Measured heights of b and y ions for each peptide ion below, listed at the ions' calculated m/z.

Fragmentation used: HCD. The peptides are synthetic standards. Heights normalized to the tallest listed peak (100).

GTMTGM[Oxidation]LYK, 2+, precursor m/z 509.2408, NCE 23
147.113 | 12 y1
159.076 | 26 b2
290.117 | 4 b3
310.176 | 11 y2
364.686 | 1 y6++
391.165 | 12 b4
423.260 | 4 y3
430.206 | 59 y7++
480.730 | 5 y8++
570.296 | 4 y4
627.317 | 57 y5
708.305 | 2 b7
728.365 | 100 y6
859.405 | 73 y7
871.369 | 2 b8

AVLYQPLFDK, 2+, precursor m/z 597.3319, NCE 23
147.113 | 2 y1
171.113 | 54 b2
262.140 | 7 y2
284.197 | 40 b3
374.205 | 4 y6++
409.208 | 7 y3
447.260 | 8 b4
455.737 | 6 y7++
512.279 | 50 y8++
522.292 | 1 y4
561.813 | 5 y9++
575.319 | 9 b5
619.345 | 70 y5
672.372 | 1 b6
747.404 | 42 y6
785.456 | 2 b7
910.467 | 94 y7
932.524 | 3 b8
1023.551 | 100 y8
1047.551 | 1 b9
1122.619 | 1 y9

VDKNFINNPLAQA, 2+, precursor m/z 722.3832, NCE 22
215.103 | 4 b2
218.114 | 100 y2
289.151 | 56 y3
343.198 | 6 b3
402.235 | 4 y4
457.241 | 10 b4
473.243 | 7 b8++
499.287 | 85 y5
521.769 | 16 b9++
578.311 | 21 b10++
604.309 | 31 b5
613.330 | 30 y6
613.830 | 35 b11++
615.336 | 6 y11++
672.849 | 3 y12++
677.859 | 79 b12++
717.393 | 57 b6
727.373 | 37 y7
831.436 | 27 b7
840.457 | 14 y8
945.479 | 41 b8
987.526 | 4 y9
1042.532 | 3 b9
1101.569 | 4 y10
1155.616 | 43 b10
1226.653 | 66 b11
1229.664 | 1 y11

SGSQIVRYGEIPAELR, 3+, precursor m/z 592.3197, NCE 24
145.061 | 4 b2
175.119 | 1 y1
232.093 | 4 b3
288.203 | 4 y2
293.171 | 49 y5++
349.713 | 6 y6++
360.151 | 4 b4
364.706 | 2 b7++
417.246 | 1 y3
446.238 | 1 b8++
473.235 | 6 b5
474.749 | 2 b9++
488.283 | 4 y4
539.270 | 27 b10++
572.304 | 2 b6
585.336 | 100 y5
595.812 | 6 b11++
602.328 | 12 y10++
651.862 | 36 y11++
698.420 | 6 y6
708.404 | 33 y12++
728.405 | 3 b7
772.433 | 16 y13++
815.949 | 12 y14++
827.462 | 3 y7
844.460 | 3 y15++
884.484 | 3 y8
891.468 | 1 b8
948.490 | 1 b9
1047.547 | 2 y9
1077.532 | 34 b10
1190.616 | 15 b11

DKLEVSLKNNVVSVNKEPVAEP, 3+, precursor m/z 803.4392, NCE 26
116.071 | 96 y1
244.129 | 12 b2
245.113 | 6 y2
316.150 | 6 y3
357.213 | 7 b3
486.256 | 11 b4
512.271 | 9 y5
571.314 | 7 b10++
585.324 | 18 b5
620.848 | 35 b11++
641.314 | 3 y6
670.383 | 32 b12++
672.356 | 4 b6
713.899 | 8 b13++
763.433 | 9 b14++
769.409 | 5 y7
785.440 | 11 b7
820.454 | 7 b15++
883.452 | 8 y8
884.502 | 7 b16++
912.497 | 7 y17++
913.535 | 4 b8
949.023 | 25 b17++
962.031 | 6 y18++
982.520 | 5 y9
997.549 | 4 b18++
1026.552 | 8 y19++
1027.578 | 2 b9
1047.084 | 28 b19++
1069.552 | 21 y10
1082.602 | 39 b20++
1083.094 | 48 y20++
1147.124 | 100 b21++
1147.142 | 100 y21++
1168.621 | 13 y11
1240.690 | 6 b11
1339.758 | 4 b12

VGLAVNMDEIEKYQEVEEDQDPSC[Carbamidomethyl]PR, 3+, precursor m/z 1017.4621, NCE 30
157.097 | 3 b2
175.119 | 2 y1
270.181 | 22 b3
272.172 | 14 y2
308.647 | 1 y5++
341.218 | 29 b4
432.202 | 4 y3
440.287 | 6 b5
519.234 | 2 y4
554.330 | 2 b6
616.287 | 100 y5
666.280 | 1 y11++
685.370 | 2 b7
731.314 | 11 y6
795.895 | 1 b14++
800.397 | 1 b8
859.373 | 14 y7
929.440 | 2 b9
940.410 | 4 y15++
974.400 | 13 y8
1004.931 | 3 y16++
1042.524 | 2 b10
1061.473 | 2 y17++
1103.442 | 13 y9
1125.995 | 2 y18++
1171.566 | 2 b11
1183.508 | 5 y19++
1232.485 | 17 y10
1249.028 | 3 y20++
1299.661 | 1 b12
1306.050 | 11 y21++
1331.553 | 8 y11
1355.584 | 4 y22++
1391.103 | 3 y23++
1460.596 | 5 y12
1588.654 | 2 y13
1719.826 | 1 b15
1751.718 | 3 y14

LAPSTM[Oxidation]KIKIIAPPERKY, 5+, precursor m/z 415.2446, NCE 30
182.081 | 49 y1
185.128 | 14 b2
233.642 | 5 y3++
310.176 | 1 y2
346.690 | 9 y5++
395.216 | 100 y6++
430.735 | 17 y7++
466.277 | 6 y3
487.277 | 7 y8++
493.299 | 2 b14+++
493.789 | 5 b9++
534.985 | 1 y13+++
543.819 | 4 y9++
550.331 | 16 b10++
568.667 | 2 y14+++
595.320 | 13 y4
597.678 | 5 y15+++
607.866 | 3 y10++
692.373 | 78 y5
789.425 | 37 y6
860.462 | 10 y7
973.547 | 3 y8

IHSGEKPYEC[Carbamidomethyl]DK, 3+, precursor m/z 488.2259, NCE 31
147.113 | 45 y1
251.150 | 65 b2
262.140 | 4 y2
338.182 | 7 b3
406.168 | 43 y6++
422.170 | 16 y3
470.216 | 16 y7++
521.254 | 7 b9++
524.246 | 8 b5
551.213 | 11 y4
563.248 | 11 y9++
606.764 | 100 y10++
652.341 | 4 b6
675.293 | 20 y11++
714.276 | 22 y5
811.329 | 70 y6
939.424 | 5 y7
1041.500 | 4 b9